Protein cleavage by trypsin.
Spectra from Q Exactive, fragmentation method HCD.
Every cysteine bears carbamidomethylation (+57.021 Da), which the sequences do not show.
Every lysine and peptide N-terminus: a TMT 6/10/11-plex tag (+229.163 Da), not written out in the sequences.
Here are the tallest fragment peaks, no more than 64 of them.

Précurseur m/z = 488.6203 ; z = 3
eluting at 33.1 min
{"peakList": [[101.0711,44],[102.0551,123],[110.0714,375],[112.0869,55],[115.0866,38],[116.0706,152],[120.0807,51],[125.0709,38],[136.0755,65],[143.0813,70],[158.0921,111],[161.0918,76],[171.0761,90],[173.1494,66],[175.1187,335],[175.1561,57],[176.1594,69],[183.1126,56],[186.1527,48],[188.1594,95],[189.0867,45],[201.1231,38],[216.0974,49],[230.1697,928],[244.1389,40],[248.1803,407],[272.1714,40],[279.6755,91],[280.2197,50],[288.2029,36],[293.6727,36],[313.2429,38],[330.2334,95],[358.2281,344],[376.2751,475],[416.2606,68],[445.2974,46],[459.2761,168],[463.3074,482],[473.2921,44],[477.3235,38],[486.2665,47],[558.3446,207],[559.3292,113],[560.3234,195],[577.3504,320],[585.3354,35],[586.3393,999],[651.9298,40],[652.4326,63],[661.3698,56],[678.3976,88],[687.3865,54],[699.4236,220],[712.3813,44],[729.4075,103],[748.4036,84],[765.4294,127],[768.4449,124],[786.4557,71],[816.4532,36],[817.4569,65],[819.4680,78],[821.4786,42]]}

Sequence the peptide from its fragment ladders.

The precursor's neutral mass is 1462.839 Da, given m/z 488.6203 and charge 3+.

y-ion ladder, read starting at the C-terminus, from H2O plus a proton (19.018):
y1 376.2751: +357.2573 = K(+229.16)
y2 463.3074: +87.0323 = S
y3 577.3504: +114.0430 = N
y4 678.3976: +101.0472 = T
y5 765.4294: +87.0318 = S
How far from the last y ion to MH+? 698.42 = an unresolved gap

Beginning at a proton (1.007), read the b ions from the N-terminus:
b1 358.2281: +357.2208 = Q with the terminal +229.16
b3 586.3393: +228.1112 = a gap, perhaps D + L/I, or E + V, or M + P
b4 699.4236: +113.0843 = L/I
b5 786.4557: +87.0321 = S

What the steps support is Q[gap 228.1112]LSTNSK; they leave the rest open. Each L may be isoleucine.

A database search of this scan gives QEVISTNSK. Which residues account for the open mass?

228.1112 Da is EV, whose residues add up to 228.111.
Peptide mass: 1462.840 Da (calculated).

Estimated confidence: almost certain, 99%
Ion assignments: 376.2751 y1, 463.3074 y2, 577.3504 y3, 678.3976 y4, 765.4294 y5, 358.2281 b1, 586.3393 b3, 699.4236 b4, 786.4557 b5, 445.2974 y2-18, 560.3234 y3-17, 661.3698 y4-17, 748.4036 y5-17, 768.4449 b5-18, 330.2334 a1, 459.2761 a2, 558.3446 a3, 161.0918 int. ST-28, 171.0761 int. ST-18, 183.1126 int. IS-18, 189.0867 int. ST, 201.1231 int. IS, 216.0974 int. TN, 101.0711 Q immonium, 102.0551 E immonium, 230.1697 cleaved tag